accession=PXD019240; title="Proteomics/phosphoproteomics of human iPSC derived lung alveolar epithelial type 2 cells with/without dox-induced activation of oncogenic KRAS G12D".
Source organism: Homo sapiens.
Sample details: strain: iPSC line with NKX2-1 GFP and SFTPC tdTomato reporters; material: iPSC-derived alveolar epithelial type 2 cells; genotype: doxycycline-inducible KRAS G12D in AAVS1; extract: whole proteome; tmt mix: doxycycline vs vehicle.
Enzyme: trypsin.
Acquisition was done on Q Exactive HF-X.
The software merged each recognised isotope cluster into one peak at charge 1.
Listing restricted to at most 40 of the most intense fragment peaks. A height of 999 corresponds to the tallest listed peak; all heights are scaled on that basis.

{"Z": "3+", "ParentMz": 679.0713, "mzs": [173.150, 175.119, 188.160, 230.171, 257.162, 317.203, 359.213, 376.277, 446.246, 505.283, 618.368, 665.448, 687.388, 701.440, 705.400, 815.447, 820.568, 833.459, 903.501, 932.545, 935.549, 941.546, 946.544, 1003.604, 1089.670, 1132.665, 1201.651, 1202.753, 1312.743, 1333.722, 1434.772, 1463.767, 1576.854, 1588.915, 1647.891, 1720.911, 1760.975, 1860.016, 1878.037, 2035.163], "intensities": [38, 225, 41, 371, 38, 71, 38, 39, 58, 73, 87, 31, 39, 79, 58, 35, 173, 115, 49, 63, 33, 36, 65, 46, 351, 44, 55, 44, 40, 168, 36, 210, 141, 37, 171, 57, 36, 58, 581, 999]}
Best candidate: (+229.16)-SSTLSQLPGDK(+229.16)SK(+229.16), almost certain
PTMs: a TMT 6/10/11-plex tag on the N-terminus, a TMT 6/10/11-plex tag on K11 and a TMT 6/10/11-plex tag on K13; Elemental formula: C80[13C]12H158N19[15N]3O28; Theoretical neutral mass: 2034.1930 Da; Precursor mass error: -0.4 ppm; Intensity explained: 31%; Cleavages seen: 8 of 12
Matched peaks:
ion	m/z
whole tag	230.171
y6	1089.670
y3	820.568
b6	833.459
b4	618.368
b3	505.283
b1	317.203
b7	946.544
b5	705.400
y7	1202.753
b5-H2O	687.388
y1	376.277
b6-H2O	815.447